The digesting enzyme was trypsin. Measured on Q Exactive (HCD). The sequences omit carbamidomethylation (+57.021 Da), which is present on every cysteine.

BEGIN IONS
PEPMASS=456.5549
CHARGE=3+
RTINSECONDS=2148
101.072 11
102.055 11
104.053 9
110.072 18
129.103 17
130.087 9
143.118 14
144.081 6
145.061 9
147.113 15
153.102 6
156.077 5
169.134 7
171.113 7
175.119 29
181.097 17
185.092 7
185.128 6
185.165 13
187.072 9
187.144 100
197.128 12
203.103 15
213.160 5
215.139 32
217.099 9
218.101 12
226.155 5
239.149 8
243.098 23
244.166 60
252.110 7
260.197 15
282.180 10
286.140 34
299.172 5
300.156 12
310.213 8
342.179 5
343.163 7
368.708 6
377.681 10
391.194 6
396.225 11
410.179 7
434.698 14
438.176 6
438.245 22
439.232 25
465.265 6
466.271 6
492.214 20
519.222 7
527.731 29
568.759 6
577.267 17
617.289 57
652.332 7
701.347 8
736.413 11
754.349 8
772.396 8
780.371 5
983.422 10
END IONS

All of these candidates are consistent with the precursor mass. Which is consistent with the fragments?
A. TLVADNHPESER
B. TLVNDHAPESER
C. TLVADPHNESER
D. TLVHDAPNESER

(A)
For the b and y ions, the match counts are 11 for A, 6 for B, 8 for C and 5 for D.

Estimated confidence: secure
Marked peaks:
102.055  imm E
110.072  imm H
143.118  internal VA-CO
171.113  internal VA
175.119  y1
185.165  internal LV-CO
187.072  internal AD
187.144  a2
197.128  b2-H2O
213.160  internal LV
215.139  b2
252.110  y4-NH3++
286.140  internal VAD
377.681  y6++
391.194  y3
434.698  y7++
438.176  internal ADNH
492.214  y8++
519.222  y9-NH3++
527.731  y9++
568.759  y10-NH3++
577.267  y10++
617.289  y5
754.349  y6
983.422  y8